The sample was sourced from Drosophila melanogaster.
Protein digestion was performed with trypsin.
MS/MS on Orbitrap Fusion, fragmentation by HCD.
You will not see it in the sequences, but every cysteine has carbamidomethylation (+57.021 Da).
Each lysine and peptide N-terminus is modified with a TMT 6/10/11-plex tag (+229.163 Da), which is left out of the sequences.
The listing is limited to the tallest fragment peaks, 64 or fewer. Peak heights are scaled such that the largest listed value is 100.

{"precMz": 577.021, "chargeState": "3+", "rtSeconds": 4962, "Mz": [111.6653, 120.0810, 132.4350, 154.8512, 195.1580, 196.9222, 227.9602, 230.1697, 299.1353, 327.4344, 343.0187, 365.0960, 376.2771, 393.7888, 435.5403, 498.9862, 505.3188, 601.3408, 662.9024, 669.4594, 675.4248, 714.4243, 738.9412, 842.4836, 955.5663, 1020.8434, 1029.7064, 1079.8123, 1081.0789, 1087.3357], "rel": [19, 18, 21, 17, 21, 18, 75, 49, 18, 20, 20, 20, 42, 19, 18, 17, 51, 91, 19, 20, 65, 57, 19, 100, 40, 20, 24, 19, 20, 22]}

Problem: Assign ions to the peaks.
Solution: 230.17 (intact tag) | 376.28 (y1) | 505.32 (y2) | 601.34 (b3) | 675.42 (y4) | 714.42 (b4) | 842.48 (b5) | 955.57 (b6)

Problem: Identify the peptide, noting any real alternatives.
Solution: IEELQLVVAEK, 99%

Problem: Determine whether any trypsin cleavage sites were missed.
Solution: None were missed.